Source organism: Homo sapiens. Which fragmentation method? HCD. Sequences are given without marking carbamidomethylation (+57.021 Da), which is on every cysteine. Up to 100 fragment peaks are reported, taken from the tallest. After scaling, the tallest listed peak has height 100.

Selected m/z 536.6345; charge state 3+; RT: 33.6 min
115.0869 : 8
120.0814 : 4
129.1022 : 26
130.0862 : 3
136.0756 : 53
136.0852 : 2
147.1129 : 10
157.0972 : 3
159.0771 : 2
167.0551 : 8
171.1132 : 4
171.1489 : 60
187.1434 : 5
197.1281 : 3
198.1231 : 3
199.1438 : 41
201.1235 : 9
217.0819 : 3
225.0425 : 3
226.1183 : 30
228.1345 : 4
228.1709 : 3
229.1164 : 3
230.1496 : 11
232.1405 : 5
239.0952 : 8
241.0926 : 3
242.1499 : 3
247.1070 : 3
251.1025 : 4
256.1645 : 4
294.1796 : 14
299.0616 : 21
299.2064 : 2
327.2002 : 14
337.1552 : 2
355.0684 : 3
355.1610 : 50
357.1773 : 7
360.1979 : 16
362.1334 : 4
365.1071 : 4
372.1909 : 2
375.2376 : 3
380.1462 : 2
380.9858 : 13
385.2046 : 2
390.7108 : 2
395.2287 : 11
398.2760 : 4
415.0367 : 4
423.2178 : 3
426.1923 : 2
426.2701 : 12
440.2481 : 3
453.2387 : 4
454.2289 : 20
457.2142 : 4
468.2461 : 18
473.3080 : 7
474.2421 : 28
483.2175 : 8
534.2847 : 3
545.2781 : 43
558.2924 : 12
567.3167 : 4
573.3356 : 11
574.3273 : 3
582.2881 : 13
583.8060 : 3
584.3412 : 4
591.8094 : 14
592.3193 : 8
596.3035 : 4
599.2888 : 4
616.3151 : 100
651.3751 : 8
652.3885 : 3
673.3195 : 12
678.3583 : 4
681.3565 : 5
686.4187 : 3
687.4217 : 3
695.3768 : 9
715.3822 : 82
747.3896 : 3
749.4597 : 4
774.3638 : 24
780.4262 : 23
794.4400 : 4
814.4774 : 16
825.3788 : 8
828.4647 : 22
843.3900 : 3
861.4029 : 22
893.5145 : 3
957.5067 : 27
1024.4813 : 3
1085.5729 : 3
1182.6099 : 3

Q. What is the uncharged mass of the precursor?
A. 1606.882 Da, which is the difference m/z − 1.00728 multiplied by 3.

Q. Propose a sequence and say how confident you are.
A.
1. VVVGAPQEIVAANQRG	99%

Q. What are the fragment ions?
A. 129.1022 VG-CO internal | 157.0972 VG internal | 171.1132 VA internal | 171.1489 a2 | 198.1231 PQ-CO internal | 199.1438 b2 | 226.1183 PQ internal | 228.1345 VGA internal | 232.1405 y2 | 242.1499 VAA internal | 256.1645 VVG internal | 327.2002 VVGA internal | 355.1610 PQE internal | 360.1979 y3 | 398.2760 a5 | 426.2701 b5 | 457.2142 y4-NH3 | 468.2461 PQEI internal | 474.2421 y4 | 534.2847 y10-H2O++ | 545.2781 y5 | 567.3167 PQEIV internal | 591.8094 y11++ | 599.2888 y6-NH3 | 616.3151 y6 | 651.3751 b7 | 715.3822 y7 | 780.4262 b8 | 828.4647 y8 | 893.5145 b9 | 957.5067 y9 | 1085.5729 y10 | 1182.6099 y11

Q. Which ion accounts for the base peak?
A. Identity of m/z 616.3151: y6 - the last 6 residues (AANQRG), charge 1+.